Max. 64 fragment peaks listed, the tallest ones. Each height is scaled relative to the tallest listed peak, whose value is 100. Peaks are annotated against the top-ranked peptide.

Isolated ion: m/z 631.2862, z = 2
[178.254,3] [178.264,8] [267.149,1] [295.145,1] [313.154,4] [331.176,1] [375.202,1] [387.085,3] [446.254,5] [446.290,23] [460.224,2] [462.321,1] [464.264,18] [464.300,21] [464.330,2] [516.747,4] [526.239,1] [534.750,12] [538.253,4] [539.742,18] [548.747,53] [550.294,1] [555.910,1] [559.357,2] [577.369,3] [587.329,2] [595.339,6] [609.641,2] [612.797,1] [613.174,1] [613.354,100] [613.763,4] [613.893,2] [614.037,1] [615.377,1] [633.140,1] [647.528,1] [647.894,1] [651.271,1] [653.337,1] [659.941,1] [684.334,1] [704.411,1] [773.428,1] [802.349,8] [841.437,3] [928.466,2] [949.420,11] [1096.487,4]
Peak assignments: 295.145: y2-H2O, 313.154: y2, 460.224: y3, 539.742: b8-H2O++, 548.747: b8++, 802.349: b6, 949.420: b7, 1096.487: b8
Candidate peptides: {"WDRSQEFFF": "low, 40%", "GEM(+15.99)SPQRFFF": "low, 40%"}
Observed mass: 1260.558 Da

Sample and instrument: The material is from Homo sapiens. The peptides under study were measured in the absence of a protease digestion step. Measured on Orbitrap Fusion Lumos (CID).